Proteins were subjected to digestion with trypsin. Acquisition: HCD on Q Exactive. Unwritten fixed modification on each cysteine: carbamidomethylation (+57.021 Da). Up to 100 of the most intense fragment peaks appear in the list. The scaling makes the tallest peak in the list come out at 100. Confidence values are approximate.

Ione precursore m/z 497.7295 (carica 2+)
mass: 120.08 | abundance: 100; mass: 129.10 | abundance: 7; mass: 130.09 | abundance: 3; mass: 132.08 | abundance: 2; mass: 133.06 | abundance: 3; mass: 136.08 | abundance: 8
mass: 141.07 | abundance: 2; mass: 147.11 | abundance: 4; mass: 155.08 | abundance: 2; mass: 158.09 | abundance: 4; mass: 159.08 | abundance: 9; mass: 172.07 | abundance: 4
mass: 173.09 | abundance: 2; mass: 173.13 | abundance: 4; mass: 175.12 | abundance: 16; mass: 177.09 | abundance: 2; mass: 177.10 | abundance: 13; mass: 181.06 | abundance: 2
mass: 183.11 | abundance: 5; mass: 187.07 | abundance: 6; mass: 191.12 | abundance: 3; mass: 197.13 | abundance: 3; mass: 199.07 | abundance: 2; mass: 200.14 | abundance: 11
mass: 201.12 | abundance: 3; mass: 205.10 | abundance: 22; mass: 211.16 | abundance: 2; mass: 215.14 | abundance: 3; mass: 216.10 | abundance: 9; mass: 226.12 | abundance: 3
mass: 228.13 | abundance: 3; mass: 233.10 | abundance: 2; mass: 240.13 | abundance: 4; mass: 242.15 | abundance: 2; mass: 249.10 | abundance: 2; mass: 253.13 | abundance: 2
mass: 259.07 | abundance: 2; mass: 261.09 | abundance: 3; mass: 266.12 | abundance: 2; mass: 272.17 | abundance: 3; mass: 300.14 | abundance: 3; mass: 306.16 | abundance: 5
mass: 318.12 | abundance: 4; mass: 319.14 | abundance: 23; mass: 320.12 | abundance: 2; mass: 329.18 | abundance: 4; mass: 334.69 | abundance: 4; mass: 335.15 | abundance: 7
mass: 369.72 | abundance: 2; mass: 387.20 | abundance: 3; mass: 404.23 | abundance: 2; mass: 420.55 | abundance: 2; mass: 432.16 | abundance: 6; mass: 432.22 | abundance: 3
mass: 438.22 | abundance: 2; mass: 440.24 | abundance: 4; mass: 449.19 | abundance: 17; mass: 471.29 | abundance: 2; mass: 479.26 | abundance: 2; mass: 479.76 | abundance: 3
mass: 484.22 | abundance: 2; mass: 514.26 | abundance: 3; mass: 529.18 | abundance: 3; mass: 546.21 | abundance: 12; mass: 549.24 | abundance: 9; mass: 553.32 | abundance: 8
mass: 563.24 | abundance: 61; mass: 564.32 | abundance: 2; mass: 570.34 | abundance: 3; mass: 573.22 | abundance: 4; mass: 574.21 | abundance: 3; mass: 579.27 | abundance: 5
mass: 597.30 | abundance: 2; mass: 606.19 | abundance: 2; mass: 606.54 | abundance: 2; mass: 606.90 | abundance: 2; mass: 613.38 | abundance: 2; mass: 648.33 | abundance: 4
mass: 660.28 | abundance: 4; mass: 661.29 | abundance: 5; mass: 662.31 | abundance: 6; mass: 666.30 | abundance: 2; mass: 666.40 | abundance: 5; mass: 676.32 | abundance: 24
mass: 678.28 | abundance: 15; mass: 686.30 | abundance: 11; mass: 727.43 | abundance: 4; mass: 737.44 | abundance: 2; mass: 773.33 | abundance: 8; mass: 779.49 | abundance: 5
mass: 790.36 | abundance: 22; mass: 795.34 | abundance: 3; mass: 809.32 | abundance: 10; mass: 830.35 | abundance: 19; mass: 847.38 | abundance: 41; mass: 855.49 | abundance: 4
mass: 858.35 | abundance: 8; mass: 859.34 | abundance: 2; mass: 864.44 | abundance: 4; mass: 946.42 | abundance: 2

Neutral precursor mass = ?
Mass (neutral) 993.444 Da, computed as (m/z − 1.00728) × 2.

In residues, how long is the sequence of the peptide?
Number of residues: 8.

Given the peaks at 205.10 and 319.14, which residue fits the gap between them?
With a residue mass of 114.04, asparagine (N) matches the gap of 114.04.

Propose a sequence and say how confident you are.
1. FGNINNCR 0.99

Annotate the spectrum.
175.12 y1, 335.15 y2, 449.19 y3, 563.24 y4, 676.32 y5, 790.36 y6, 847.38 y7, 205.10 b2, 319.14 b3, 158.09 y1-NH3, 318.12 y2-NH3, 432.16 y3-NH3, 546.21 y4-NH3, 830.35 y7-NH3, 177.10 a2, 172.07 internal GN, 200.14 internal NI-CO, 228.13 internal NI, 120.08 imm F